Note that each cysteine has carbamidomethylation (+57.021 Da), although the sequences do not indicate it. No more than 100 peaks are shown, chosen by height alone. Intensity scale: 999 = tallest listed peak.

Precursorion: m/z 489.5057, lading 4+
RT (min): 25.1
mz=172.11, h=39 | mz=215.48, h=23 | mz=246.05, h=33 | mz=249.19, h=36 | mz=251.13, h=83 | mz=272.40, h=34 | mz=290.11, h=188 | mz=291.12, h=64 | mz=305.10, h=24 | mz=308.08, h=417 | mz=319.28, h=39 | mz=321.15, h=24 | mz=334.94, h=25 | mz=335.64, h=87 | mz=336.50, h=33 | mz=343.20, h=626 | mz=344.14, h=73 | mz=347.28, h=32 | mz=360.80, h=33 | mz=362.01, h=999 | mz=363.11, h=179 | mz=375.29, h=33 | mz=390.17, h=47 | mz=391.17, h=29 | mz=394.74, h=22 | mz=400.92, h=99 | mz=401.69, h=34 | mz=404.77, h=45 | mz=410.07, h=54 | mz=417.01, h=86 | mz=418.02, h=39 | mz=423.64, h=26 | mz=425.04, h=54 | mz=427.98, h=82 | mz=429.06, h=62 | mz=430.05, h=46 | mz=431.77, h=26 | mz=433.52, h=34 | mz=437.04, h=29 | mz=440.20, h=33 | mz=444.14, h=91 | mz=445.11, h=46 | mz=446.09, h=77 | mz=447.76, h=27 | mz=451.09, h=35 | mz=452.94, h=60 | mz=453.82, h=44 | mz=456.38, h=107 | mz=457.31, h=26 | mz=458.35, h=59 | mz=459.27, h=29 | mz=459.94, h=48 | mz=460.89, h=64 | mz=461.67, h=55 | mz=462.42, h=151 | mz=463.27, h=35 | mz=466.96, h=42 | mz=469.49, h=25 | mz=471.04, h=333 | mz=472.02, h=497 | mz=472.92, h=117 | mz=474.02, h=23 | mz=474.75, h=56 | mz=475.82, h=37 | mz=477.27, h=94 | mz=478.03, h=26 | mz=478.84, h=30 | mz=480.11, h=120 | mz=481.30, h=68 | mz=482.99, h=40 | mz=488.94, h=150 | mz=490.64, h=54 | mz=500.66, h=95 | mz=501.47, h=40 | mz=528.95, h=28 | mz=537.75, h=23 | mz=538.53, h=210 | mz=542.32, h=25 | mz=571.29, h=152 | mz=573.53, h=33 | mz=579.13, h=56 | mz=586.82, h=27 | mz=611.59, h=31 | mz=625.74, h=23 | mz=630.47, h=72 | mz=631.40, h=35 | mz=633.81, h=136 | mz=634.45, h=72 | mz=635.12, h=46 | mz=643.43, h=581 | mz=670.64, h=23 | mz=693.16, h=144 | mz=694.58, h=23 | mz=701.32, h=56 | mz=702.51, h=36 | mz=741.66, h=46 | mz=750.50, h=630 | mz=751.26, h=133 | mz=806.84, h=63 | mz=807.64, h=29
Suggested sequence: EASKGRNPSTGAEVDIPAR [90%]
Theoretical neutral mass: 1953.9868 Da; Bond coverage: 5 of 18; Order not fixed by the main ion series: E1-E13, A18-R19
Identified fragments: 246.05 -> y2+ | 335.64 -> y6++ | 343.20 -> y3+ | 456.38 -> y4+ | 457.31 -> y4+ 13C | 462.42 -> b14+++ | 500.66 -> b15+++ | 538.53 -> b16+++ | 571.29 -> y5+ | 643.43 -> b13++ | 693.16 -> b14++ | 750.50 -> b15++

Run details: The digestion used trypsin. Data were collected on LTQ Orbitrap Elite. Low-resolution MS/MS; allow 0.5 m/z on fragment masses.